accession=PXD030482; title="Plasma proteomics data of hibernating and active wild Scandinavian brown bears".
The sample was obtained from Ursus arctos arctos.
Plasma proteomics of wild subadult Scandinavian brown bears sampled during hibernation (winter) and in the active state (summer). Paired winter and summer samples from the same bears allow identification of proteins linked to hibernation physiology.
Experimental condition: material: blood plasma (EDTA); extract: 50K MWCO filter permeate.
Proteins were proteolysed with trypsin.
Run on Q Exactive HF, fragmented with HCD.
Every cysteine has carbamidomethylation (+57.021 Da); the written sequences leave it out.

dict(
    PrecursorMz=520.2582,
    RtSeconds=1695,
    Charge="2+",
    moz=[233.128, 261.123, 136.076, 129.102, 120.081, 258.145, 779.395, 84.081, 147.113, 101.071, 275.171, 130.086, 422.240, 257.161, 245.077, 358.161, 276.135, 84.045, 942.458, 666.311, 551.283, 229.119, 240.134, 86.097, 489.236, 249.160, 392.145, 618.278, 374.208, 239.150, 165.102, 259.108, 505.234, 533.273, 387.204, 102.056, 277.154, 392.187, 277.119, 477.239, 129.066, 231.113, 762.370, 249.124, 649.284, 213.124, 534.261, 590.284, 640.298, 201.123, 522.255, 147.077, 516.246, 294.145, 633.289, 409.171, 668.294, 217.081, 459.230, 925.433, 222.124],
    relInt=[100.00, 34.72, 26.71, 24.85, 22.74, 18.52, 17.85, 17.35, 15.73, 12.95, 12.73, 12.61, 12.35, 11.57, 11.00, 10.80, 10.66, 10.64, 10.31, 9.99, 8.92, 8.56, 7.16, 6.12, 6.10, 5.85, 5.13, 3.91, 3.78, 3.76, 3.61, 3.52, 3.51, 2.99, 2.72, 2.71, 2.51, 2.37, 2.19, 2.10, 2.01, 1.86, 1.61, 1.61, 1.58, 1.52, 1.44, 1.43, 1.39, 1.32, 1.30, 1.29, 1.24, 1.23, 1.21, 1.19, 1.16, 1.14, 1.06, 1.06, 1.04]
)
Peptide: PYLDEFQK, very strong
Mass error: -0.4 ppm
Share of listed intensity explained: 92%
Bonds covered: 7 of 7
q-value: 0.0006
Specificity: one end was not made by the enzyme
Ion assignments: 84.045 Imm-E-18; 84.081 Imm-K-17; 86.097 Imm-L/I; 101.071 Imm-Q; 102.056 Imm-E; 120.081 Imm-F; 129.102 y1-18; 130.086 y1-17; 136.076 Imm-Y; 147.113 y1; 201.123 int LD-28; 217.081 int DE-28; 229.119 int LD; 233.128 a2; 245.077 int DE; 249.124 int EF-28; 249.160 int YL-28; 257.161 y2-18; 258.145 y2-17; 259.108 int EF-18; 261.123 b2; 275.171 y2; 276.135 int FQ; 277.119 int EF; 277.154 int YL; 358.161 int LDE; 374.208 b3; 392.145 int DEF; 422.240 y3; 489.236 b4; 505.234 int LDEF; 533.273 y4-18; 534.261 y4-17; 551.283 y4; 590.284 a5; 618.278 b5; 649.284 y5-17; 666.311 y5; 762.370 y6-17; 779.395 y6; 925.433 y7-17; 942.458 y7